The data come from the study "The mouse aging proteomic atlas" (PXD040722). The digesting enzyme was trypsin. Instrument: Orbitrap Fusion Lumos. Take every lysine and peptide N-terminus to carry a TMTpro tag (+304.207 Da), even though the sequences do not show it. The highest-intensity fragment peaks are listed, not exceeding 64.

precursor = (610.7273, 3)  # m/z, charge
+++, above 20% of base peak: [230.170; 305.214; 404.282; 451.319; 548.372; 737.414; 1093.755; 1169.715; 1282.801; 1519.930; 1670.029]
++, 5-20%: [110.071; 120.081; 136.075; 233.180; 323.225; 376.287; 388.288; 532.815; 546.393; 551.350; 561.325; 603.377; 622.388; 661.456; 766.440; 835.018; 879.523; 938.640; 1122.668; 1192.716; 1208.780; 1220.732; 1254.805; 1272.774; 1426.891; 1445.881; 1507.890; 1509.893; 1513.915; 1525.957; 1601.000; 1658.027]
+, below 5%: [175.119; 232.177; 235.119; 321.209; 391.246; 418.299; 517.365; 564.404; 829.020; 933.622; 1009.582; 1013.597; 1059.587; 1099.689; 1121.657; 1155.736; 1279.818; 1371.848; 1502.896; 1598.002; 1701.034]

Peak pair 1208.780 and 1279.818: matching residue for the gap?
It works out to 71.038, which fits alanine (A) (residue mass 71.037).

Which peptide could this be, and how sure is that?
1. VFADKLPK | 0.99

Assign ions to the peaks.
ion	m/z
y2	548.372
b1	404.282
b6	1282.801
b4	737.414
whole tag	305.214
b5	1169.715
y1	451.319
y4	1093.755
a1	376.287
y7	1426.891
y3	661.456
b2	551.350
a6	1254.805
b3	622.388
internal KL	546.393
F immonium	120.081
internal FADK	766.440
y5	1208.780
y6	1279.818